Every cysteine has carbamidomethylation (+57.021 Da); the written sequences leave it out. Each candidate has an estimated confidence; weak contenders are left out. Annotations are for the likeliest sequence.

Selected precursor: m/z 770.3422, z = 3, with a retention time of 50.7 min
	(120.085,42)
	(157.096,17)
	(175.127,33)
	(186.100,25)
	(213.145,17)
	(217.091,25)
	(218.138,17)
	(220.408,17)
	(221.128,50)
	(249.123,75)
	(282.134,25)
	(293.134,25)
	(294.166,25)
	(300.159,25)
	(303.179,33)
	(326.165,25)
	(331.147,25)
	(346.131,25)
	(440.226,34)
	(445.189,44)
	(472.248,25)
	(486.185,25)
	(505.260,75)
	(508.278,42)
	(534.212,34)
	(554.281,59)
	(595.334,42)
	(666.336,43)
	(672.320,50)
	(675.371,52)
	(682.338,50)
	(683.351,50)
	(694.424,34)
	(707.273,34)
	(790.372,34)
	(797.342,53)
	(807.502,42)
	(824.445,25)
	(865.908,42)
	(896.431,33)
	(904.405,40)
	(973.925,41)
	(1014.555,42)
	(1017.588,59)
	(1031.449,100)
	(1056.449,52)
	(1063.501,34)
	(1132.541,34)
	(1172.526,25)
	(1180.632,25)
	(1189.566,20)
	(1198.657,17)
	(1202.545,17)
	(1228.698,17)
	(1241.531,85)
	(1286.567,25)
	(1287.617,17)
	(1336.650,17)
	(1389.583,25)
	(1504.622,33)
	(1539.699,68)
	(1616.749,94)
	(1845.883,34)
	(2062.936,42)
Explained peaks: 120.085 a(1), 221.128 a(2), 249.123 b(2), 303.179 y(2), 346.131 b(3)-18, 440.226 y(3), 445.189 int. DTDL, 554.281 y(4), 682.338 y(5), 797.342 y(6), 896.431 y(7), 1056.449 y(8), 1241.531 y(10), 1616.749 y(13)
Best match: FTDTDLLDFGQCVDQNHQR, probability 99%
Formula: C97H145N29O35S; Calculated mass: 2308.0179 Da; Error: -5.7 ppm; Explained intensity: 30%; Measured neutral mass: 2308.005 Da; Order not fixed by the main ion series: F1-T2, D3-L6, L7-F9, G10-Q11, Q18-R19

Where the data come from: The proteins had been digested by trypsin.